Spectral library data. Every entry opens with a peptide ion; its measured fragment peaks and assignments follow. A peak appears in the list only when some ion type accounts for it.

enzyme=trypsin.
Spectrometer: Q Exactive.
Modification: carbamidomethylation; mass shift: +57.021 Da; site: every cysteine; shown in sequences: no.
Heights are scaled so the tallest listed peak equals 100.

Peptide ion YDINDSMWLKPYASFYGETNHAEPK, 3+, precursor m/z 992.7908
226.155 6 y2-H2O
230.078 7 int ND
233.129 10 int PY-CO
242.188 5 int LK
244.166 34 y2
251.103 10 a2
261.124 9 int PY
279.098 32 b2
299.100 8 int NDS-H2O
300.171 4 int WL
317.111 6 int NDS
332.161 13 int PYA
343.162 6 int DIN
355.198 12 y3-H2O
405.159 10 int SMW
419.193 6 int PYAS
581.304 11 y5
796.399 14 y7
798.358 6 y14-H2O++
919.941 6 y16++
925.443 6 y8
982.460 69 y9
1145.525 51 y10
1292.600 10 y11
1379.621 35 y12
1710.777 100 y15
1838.874 11 y16
Confidence in the match: 99%

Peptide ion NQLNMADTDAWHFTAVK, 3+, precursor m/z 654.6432
104.053 30 immonium M
110.071 78 immonium H
120.081 74 immonium F
129.102 45 y1-H2O
130.086 49 y1-NH3
147.112 60 y1
159.091 23 immonium W
189.086 11 int DT-CO
199.071 13 int DT-H2O
217.081 26 int DT
218.096 26 int NM-CO
226.081 92 b2-NH3
228.134 48 int LN
231.112 13 int FT-H2O
243.108 100 b2
246.090 25 int NM
246.180 21 y2
249.123 12 int FT
285.133 14 int HF
317.217 15 y3
324.144 20 int WH
339.165 55 b3-NH3
356.192 22 b3
403.144 12 int ADTD
418.263 24 y4
565.332 38 y5
702.391 48 y6
888.464 29 y7
1290.594 19 y11
Confidence in the match: 99%